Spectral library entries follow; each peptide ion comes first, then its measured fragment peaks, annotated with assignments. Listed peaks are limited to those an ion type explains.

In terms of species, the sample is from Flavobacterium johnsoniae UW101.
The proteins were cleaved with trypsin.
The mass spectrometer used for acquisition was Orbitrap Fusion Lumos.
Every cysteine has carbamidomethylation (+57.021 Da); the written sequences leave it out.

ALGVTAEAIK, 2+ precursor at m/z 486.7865
129.10,"28" "y1-18";
130.09,"5" "y1-17";
147.11,"11" "y1";
157.10,"3" "int. GV";
157.13,"100" "a2";
173.09,"5" "int. TA";
185.13,"30" "b2";
201.09,"4" "int. AE";
242.15,"20" "b3";
258.14,"3" "int. GVT";
260.20,"9" "y2";
272.12,"5" "int. AEA";
302.13,"6" "int. TAE";
313.22,"5" "y3-18";
329.18,"3" "int. GVTA";
331.23,"11" "y3";
373.17,"14" "int. TAEA";
460.27,"7" "y4";
531.31,"9" "y5";
624.33,"3" "b7-18";
632.36,"35" "y6";
642.34,"4" "b7";
731.43,"7" "y7";
788.45,"68" "y8"
Certainty: 0.99

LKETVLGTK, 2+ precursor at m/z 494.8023
129.10,"100" "y1-18";
130.09,"8" "y1-17";
147.11,"15" "y1";
201.12,"3" "y4-17^2";
225.16,"3" "b2-17";
242.18,"8" "b2";
248.16,"4" "y2";
305.18,"13" "y3";
371.23,"6" "b3";
418.26,"11" "y4";
429.25,"4" "y8-18^2";
429.75,"7" "y8-17^2";
438.26,"21" "y8^2";
517.33,"7" "y5";
618.38,"21" "y6";
729.41,"13" "y7-18";
747.42,"73" "y7";
875.52,"9" "y8"
Certainty: 0.99

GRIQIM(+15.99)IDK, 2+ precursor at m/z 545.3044
129.10,"42" "y1-18";
130.09,"21" "y1-17";
147.11,"41" "y1";
197.10,"9" "b2-17";
262.14,"33" "y2";
358.20,"7" "b6^2";
455.27,"11" "b4";
513.31,"100" "precursor-64^2";
536.30,"9" "precursor-18^2";
540.36,"21" "a5";
568.35,"24" "b5";
651.39,"15" "b6-64";
715.39,"21" "b6";
764.47,"8" "b7-64";
879.50,"39" "b8-64";
943.50,"13" "b8"
Certainty: 0.99

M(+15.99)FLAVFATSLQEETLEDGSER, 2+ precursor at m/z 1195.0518
175.12,"29" "y1";
185.13,"10" "int. LA";
267.11,"25" "a2";
295.11,"50" "b2";
344.20,"21" "b3-64";
408.19,"100" "b3";
448.21,"96" "y4";
479.23,"40" "b4";
514.30,"14" "b5-64";
563.24,"19" "y5";
692.28,"16" "y6";
906.41,"25" "y8";
1035.44,"16" "y9";
1164.49,"24" "y10";
1292.55,"29" "y11";
1492.68,"18" "y13";
1593.71,"32" "y14";
1664.75,"43" "y15";
1811.80,"37" "y16";
1910.90,"18" "y17";
1981.90,"16" "y18"
Certainty: 0.99